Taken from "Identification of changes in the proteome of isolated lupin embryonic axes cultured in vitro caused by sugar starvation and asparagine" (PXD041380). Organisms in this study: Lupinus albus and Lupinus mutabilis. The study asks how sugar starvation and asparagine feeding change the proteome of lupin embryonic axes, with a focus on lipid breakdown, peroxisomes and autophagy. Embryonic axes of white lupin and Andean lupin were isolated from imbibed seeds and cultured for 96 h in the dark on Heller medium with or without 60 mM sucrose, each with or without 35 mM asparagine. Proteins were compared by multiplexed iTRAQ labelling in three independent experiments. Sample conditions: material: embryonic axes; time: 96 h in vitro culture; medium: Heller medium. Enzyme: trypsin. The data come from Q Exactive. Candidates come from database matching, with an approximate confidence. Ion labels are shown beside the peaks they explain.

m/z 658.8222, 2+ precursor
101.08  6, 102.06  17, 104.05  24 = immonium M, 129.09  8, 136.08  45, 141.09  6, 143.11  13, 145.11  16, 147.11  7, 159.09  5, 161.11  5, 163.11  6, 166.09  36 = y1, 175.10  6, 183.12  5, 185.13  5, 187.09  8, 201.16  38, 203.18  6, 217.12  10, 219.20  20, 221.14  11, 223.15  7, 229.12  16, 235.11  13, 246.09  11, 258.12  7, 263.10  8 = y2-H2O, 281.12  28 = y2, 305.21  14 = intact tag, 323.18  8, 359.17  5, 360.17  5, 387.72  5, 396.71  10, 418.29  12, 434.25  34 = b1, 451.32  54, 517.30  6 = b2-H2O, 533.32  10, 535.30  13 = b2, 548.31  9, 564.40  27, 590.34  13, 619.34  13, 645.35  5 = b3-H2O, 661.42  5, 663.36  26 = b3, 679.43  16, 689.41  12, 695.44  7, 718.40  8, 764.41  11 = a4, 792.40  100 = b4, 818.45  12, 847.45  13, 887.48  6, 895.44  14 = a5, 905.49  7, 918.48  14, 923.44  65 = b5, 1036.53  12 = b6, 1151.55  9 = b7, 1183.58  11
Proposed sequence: [iTRAQ8plex]-ETQEMIDF
Confidence: 0.65
Next best: [iTRAQ8plex]-ETQEMLDF [0.35]
These differ only by I and L, which have the same mass.
Measured neutral mass: 1315.630 Da